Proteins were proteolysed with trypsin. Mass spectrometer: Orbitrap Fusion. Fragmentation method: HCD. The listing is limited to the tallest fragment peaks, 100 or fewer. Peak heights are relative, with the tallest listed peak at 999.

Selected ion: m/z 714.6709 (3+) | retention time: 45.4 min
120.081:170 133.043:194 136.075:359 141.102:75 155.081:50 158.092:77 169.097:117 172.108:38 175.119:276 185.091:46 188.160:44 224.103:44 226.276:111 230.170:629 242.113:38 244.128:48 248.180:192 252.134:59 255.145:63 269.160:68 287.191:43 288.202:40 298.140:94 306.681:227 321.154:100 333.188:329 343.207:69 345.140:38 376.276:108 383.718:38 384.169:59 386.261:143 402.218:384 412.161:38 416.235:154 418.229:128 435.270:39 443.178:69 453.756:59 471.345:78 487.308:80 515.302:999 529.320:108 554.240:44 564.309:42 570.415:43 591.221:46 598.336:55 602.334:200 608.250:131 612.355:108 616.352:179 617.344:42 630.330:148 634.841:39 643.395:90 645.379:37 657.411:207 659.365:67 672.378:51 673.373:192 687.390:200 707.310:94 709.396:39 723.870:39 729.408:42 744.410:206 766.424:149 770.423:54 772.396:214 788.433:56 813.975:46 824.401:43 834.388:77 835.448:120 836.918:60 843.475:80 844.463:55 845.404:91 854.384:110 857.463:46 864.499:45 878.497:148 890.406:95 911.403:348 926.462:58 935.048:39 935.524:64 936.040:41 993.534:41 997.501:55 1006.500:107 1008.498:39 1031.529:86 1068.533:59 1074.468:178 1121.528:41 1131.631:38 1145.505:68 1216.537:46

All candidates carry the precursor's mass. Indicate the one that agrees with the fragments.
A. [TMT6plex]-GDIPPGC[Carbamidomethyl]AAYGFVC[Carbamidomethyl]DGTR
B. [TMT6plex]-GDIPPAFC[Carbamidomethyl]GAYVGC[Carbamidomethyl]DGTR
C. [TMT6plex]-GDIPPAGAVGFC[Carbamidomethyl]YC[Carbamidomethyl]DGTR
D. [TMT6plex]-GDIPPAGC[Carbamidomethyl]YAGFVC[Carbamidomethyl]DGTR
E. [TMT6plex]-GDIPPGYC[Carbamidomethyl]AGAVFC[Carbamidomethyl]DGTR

A, peptide [TMT6plex]-GDIPPGC[Carbamidomethyl]AAYGFVC[Carbamidomethyl]DGTR. b and y ions that find a matching peak: 17 for A, 8 for B, 8 for C, 13 for D and 10 for E.

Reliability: almost certain, 99%
Matched peaks: 175.119 = y1 | 333.188 = y3 | 608.250 = y5 | 707.310 = y6 | 854.384 = y7 | 911.403 = y8 | 1074.468 = y9 | 1145.505 = y10 | 1216.537 = y11 | 287.191 = b1 | 402.218 = b2 | 515.302 = b3 | 612.355 = b4 | 766.424 = b6 | 926.462 = b7 | 997.501 = b8 | 1068.533 = b9 | 158.092 = y1-NH3 | 591.221 = y5-NH3 | 487.308 = a3 | 252.134 = internal PPG | 412.161 = internal PPGC[Carbamidomethyl] | 554.240 = internal PPGC[Carbamidomethyl]AA | 120.081 = imm F | 133.043 = imm C(cam) | 136.075 = imm Y | 230.170 = intact tag